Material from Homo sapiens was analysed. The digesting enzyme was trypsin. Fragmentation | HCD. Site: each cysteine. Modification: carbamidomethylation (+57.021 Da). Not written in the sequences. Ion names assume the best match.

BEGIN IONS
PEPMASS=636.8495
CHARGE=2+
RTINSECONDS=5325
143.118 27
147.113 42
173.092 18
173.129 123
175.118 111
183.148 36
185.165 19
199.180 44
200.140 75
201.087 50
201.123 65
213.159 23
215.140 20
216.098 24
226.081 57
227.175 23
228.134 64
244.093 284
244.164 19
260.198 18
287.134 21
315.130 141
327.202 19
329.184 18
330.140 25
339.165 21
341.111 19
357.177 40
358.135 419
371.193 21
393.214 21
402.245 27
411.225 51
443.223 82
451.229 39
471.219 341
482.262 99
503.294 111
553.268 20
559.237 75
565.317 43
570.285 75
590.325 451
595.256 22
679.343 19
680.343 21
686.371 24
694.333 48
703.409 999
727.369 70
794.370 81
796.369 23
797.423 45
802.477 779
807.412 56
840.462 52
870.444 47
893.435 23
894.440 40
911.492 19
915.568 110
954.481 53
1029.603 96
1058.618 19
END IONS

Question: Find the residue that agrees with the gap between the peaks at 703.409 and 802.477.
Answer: The match is valine (V): gap 99.068, residue mass 99.068.

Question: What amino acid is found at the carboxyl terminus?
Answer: That is arginine (R).

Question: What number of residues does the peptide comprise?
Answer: Residue count: 11.

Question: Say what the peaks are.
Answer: y1 175.118; y3 402.245; y4 503.294; y5 590.325; y6 703.409; y7 802.477; y8 915.568; y9 1029.603; b2 244.093; b3 358.135; b4 471.219; b5 570.285; b2-H2O 226.081; b3-NH3 341.111; a2 216.098; a3 330.140; a4 443.223; internal-LS-CO 173.129; internal-LV-CO 185.165; internal-NL-CO 200.140; internal-LS 201.123; internal-LV 213.159; internal-NL 228.134; internal-NLV 327.202; internal-TNL 329.184; internal-ENL-H2O 339.165; internal-ENL 357.177

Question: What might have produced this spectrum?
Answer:
* [+43.0058]-AENLVLSTNLR [99%]

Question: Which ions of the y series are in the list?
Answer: y1, y3, y4, y5, y6, y7, y8 and y9.

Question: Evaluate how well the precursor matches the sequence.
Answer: Calc. m/z 636.8490, error +0.9 ppm.

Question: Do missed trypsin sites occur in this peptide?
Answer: The peptide contains none.

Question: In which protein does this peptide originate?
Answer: Centromere protein F (CENPF, P49454), residues 1444 to 1454.